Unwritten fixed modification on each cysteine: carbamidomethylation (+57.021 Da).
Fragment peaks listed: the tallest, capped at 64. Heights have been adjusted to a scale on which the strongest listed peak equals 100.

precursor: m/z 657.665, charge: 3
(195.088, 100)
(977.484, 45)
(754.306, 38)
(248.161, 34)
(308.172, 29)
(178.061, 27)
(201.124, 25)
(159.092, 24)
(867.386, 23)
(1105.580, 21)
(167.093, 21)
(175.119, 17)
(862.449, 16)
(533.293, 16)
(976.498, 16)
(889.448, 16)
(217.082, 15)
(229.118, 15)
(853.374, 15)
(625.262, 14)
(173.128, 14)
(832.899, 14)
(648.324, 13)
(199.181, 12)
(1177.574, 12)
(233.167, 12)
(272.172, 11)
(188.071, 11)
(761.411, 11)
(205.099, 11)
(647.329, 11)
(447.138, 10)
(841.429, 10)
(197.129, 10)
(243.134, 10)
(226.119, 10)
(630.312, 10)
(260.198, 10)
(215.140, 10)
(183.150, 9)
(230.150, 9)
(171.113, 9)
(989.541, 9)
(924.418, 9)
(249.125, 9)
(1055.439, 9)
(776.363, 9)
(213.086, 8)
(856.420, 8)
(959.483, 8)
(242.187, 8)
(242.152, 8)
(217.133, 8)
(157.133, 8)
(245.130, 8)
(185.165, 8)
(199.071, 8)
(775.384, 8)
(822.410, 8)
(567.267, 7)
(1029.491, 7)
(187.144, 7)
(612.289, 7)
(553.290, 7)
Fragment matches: 195.088 -> b2; 977.484 -> y9; 248.161 -> y2; 308.172 -> b3; 1105.580 -> y10; 167.093 -> a2; 862.449 -> y8; 533.293 -> y5; 976.498 -> b9-H2O; 648.324 -> y6; 761.411 -> y7; 630.312 -> y6-H2O; 230.150 -> y2-H2O; 959.483 -> y9-H2O; 775.384 -> y14(2+); 553.290 -> y10(2+)
Top hit: GHINSDEIKDTIDGLN(deam)TK (good)
PTMs: deamidation on N16
Calculated monoisotopic mass: 1969.9593 Da
Matched intensity: 39%
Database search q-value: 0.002

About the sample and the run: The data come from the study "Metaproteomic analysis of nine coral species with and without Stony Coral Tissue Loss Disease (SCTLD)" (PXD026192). Experimental condition: organism: Pseudodiploria clivosa; material: coral nubbin (tissue with skeleton). Cleavage enzyme: trypsin. The spectra were recorded on Orbitrap Fusion Lumos.